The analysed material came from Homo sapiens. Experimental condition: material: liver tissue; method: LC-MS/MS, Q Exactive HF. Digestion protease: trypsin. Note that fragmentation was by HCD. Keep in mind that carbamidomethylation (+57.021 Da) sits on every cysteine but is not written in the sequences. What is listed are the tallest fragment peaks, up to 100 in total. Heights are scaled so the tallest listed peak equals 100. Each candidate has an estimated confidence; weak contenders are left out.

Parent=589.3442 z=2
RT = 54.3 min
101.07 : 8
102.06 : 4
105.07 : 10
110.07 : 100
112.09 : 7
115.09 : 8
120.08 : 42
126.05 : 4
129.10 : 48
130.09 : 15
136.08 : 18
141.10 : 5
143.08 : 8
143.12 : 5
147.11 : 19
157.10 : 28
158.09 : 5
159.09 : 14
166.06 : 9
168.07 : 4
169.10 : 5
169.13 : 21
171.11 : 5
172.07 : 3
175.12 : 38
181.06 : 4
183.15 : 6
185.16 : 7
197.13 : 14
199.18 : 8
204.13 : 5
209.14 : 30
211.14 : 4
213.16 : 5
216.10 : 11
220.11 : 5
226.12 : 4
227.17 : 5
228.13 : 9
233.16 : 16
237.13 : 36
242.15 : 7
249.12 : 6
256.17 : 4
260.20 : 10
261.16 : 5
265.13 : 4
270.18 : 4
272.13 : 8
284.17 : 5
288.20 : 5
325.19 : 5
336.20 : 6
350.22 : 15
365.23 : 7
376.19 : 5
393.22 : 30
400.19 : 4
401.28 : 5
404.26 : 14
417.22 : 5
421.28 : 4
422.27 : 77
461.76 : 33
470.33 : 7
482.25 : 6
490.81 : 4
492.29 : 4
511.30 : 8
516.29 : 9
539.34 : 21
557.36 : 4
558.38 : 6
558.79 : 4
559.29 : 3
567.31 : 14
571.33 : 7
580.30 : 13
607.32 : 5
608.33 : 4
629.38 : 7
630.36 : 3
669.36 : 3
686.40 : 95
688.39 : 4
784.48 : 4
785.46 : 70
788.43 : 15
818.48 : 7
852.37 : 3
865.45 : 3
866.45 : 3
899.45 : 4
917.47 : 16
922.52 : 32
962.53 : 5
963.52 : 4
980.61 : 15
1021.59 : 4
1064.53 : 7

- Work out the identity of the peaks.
  101.07 Imm-Q; 110.07 Imm-H; 112.09 Imm-R-17; 129.10 a1; 143.12 internal GL-28; 157.10 b1; 158.09 y1-17; 171.11 internal GL; 175.12 y1; 185.16 internal LV-28; 209.14 internal VH-28; 213.16 internal LV; 228.13 internal VQ; 237.13 internal VH; 256.17 b2; 270.18 internal VGL; 272.13 y2-17; 336.20 internal VHV; 365.23 a3; 393.22 b3; 400.19 y3-17; 417.22 y3; 461.76 y8(2+); 492.29 b4; 511.30 y9(2+); 516.29 y4; 629.38 y5; 669.36 y6-17; 686.40 y6; 785.46 y7; 922.52 y8; 1021.59 y9

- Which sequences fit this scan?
  (+43.01)-IVHVGLVQNR, very high, 99%

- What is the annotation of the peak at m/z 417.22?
  The ion observed at m/z 417.22 is y3. It represents the last 3 residues (QNR), charge 1+.

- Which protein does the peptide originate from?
  Beta-ureidopropionase (UPB1, Q9UBR1), residues 71 to 80.

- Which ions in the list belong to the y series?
  y1, y3, y4, y5, y6, y7, y8 and y9.